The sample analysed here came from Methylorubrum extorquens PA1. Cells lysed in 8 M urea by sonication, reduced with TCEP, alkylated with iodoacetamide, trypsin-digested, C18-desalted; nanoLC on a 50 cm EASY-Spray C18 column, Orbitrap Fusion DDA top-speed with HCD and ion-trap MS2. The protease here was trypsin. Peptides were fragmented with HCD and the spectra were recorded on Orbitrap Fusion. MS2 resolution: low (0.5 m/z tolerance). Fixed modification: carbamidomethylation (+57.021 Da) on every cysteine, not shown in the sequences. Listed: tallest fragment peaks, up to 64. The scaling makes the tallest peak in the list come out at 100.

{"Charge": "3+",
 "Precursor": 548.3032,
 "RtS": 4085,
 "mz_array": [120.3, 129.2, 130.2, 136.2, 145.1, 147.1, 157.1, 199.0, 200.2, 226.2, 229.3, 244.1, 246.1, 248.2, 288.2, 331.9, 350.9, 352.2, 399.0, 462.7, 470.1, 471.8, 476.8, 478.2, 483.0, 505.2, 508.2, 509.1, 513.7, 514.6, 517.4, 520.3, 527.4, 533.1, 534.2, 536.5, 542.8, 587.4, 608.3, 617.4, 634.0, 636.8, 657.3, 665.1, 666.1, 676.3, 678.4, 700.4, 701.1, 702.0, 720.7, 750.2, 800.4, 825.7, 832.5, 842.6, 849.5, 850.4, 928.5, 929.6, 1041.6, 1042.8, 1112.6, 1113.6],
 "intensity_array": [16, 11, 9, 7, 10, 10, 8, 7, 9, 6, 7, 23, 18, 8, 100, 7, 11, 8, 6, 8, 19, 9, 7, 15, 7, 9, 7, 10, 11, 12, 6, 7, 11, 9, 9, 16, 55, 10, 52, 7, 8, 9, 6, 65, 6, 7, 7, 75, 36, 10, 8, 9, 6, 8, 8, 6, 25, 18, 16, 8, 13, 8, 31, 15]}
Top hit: SGVALMEIVSRPDLR [99%]
Mods: none
Formula: C70H123N21O22S
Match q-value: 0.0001
Order taken from the database: S1-G2, M6-E7, V9-D13, L14-R15
Assignments: {"288.2": "y2", "700.4": "y12++", "665.1": "y11++", "608.3": "y10++", "244.1": "b3", "478.2": "y8++", "145.1": "b2", "750.2": "y13++", "157.1": "y1-H2O", "678.4": "b13++", "226.2": "b3-H2O", "842.6": "y7"}